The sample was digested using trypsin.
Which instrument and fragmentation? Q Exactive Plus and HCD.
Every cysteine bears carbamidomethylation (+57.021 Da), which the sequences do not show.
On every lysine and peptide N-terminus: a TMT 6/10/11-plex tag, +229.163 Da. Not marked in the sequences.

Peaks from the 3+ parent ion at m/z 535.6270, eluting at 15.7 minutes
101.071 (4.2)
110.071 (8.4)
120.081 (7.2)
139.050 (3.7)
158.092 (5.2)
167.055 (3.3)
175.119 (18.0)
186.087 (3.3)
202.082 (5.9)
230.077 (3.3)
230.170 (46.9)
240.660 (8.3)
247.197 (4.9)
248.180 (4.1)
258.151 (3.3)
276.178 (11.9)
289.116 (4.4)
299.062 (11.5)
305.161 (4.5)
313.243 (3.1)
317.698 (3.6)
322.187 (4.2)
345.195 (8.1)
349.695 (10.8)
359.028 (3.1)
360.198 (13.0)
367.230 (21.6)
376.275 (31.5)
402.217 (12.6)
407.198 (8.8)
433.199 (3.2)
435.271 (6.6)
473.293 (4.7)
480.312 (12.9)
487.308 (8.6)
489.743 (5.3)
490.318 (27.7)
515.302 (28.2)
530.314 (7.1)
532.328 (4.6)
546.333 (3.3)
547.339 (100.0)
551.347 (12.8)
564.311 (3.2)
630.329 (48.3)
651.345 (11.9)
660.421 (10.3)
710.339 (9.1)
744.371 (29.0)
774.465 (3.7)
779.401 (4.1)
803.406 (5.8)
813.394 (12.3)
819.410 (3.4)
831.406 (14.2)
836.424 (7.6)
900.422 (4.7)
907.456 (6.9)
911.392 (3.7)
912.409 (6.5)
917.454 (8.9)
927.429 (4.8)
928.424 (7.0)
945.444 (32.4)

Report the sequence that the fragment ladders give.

Since the precursor at m/z 535.6270 has charge 3+, its neutral mass is 1603.859 Da.

y ions read from the C-terminal end; the starting point is water plus a proton (19.018):
y1 376.275: +357.257 = K(+229.16)
y2 490.318: +114.043 = N
y3 547.339: +57.021 = G
y4 660.421: +113.082 = L/I
y5 774.465: +114.044 = N
Gap from the last y ion to MH+: 830.40 = unidentified residues

For the b series, read from the N-terminus and start from a proton (1.007):
b1 345.195: +344.188 = D with the terminal +229.16
b2 402.217: +57.022 = G
b3 515.302: +113.085 = L/I
b4 630.329: +115.027 = D
b5 744.371: +114.042 = N
b6 831.406: +87.035 = S
b7 945.444: +114.038 = N

Calculated mass 1603.857 Da; matched peptide DGLDNSNIGNK. The steps do not tell L from I, so the letters chosen there are not shown by the ladders.

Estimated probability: 0.99
Peak identities: 547.339 y(3); 630.329 b(4); 230.170 cleaved tag; 945.444 b(7); 376.275 y(1); 744.371 b(5); 515.302 b(3); 490.318 y(2); 831.406 b(6); 402.217 b(2); 813.394 b(6)-H2O; 660.421 y(4); 917.454 a(7); 487.308 a(3); 345.195 b(1); 530.314 y(3)-NH3; 928.424 b(7)-NH3; 202.082 internal-NS; 803.406 a(6); 927.429 b(7)-H2O; 473.293 y(2)-NH3; 774.465 y(5); 230.077 internal-DN